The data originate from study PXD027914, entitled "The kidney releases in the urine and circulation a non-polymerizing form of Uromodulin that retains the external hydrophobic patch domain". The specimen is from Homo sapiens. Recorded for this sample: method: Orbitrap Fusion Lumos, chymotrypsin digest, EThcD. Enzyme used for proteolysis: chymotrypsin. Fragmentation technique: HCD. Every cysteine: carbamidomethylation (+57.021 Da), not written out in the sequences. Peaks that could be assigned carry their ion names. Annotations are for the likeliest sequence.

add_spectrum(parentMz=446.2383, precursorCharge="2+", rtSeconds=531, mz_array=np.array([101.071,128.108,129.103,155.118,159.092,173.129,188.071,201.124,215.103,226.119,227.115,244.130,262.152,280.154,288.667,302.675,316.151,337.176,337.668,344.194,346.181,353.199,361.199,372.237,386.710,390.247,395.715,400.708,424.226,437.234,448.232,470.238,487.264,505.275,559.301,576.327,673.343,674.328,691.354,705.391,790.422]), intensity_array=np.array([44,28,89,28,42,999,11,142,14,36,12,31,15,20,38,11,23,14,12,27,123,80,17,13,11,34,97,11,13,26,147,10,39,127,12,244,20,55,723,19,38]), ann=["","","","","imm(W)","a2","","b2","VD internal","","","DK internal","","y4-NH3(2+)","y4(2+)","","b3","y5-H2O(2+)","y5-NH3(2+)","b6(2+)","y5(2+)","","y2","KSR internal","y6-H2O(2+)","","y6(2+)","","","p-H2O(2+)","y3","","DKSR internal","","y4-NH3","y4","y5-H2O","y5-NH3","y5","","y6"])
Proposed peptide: TVDKSRW (0.99)
Calculated monoisotopic mass: 890.4610 Da | Precursor mass error: +1.2 ppm | Cleavages seen: 6 of 6 | Order not shown by the fragments: none